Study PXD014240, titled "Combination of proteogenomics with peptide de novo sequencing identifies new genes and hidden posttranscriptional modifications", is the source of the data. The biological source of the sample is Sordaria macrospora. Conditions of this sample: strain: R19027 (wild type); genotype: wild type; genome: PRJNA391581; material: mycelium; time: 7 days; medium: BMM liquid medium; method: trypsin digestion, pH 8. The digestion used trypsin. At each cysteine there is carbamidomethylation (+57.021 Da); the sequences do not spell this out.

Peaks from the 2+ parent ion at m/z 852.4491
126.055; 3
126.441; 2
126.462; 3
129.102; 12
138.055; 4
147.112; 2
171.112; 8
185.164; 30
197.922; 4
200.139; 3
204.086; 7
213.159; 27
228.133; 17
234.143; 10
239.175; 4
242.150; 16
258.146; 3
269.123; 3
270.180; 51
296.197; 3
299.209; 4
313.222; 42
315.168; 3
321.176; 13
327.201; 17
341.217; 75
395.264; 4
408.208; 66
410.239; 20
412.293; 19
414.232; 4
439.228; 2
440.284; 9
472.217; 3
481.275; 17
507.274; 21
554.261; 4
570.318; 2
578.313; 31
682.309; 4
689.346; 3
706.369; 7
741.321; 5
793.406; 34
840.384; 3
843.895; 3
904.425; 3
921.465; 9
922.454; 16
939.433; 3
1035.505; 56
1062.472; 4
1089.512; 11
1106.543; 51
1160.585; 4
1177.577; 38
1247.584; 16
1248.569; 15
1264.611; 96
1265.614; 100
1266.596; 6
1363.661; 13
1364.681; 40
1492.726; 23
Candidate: LRAVSAANQSQAVSSSK (prob. 90%)
Modifications: none
Molecular formula: C69H122N24O26
Precursor mass error: -7.4 ppm
Intensity explained: 53%
Bond coverage: 14 of 16
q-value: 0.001
Specificity: one end was not made by the enzyme
Peak annotations: [(147.112, "y1+"), (234.143, "y2+"), (321.176, "y3+"), (408.208, "y4+"), (507.274, "y5+"), (578.313, "y6+"), (706.369, "y7+"), (793.406, "y8+"), (921.465, "y9+"), (1035.505, "y10+"), (1106.543, "y11+"), (1177.577, "y12+"), (1264.611, "y13+"), (1363.661, "y14+"), (129.102, "y1-H2O+"), (689.346, "y7-NH3+"), (904.425, "y9-NH3+"), (1089.512, "y11-NH3+"), (1247.584, "y13-NH3+"), (171.112, "int. AV"), (258.146, "int. AVS"), (1265.614, "y13+ isotope")]